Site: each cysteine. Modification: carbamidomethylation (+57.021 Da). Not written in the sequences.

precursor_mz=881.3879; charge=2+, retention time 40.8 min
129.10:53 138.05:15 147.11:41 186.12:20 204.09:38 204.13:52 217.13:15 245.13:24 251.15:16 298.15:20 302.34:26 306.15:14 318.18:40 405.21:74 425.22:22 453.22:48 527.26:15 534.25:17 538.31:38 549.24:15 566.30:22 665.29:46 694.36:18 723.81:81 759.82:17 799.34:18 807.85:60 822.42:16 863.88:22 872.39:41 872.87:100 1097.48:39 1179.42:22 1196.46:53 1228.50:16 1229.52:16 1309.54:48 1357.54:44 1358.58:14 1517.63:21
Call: FPAHLQQCDMESNGK, 0.99
Formula: C73H112N22O25S2
Theoretical neutral mass: 1760.7610 Da
Mass error: +0.1 ppm
Cleavages seen: 13 of 14
Residues whose order the peaks leave open: C8-D9
Peak labels: 147.11 y1, 204.13 y2, 318.18 y3, 405.21 y4, 534.25 y5, 665.29 y6, 1196.46 y10, 1309.54 y11, 723.81 y12++, 1517.63 y13, 807.85 y14++, 245.13 b2, 453.22 b4, 566.30 b5, 694.36 b6, 822.42 b7, 1097.48 b9, 549.24 b9++, 1228.50 b10, 1357.54 b11, 129.10 y1-H2O, 186.12 y2-H2O, 1179.42 y10-NH3, 799.34 y14-NH3++, 298.15 b3-H2O, 217.13 a2, 425.22 a4, 538.31 a5, 872.39 parent-H2O++, 872.87 parent-NH3++, 251.15 int(HL), 306.15 int(PAH)

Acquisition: Enzymatic digestion was performed using trypsin.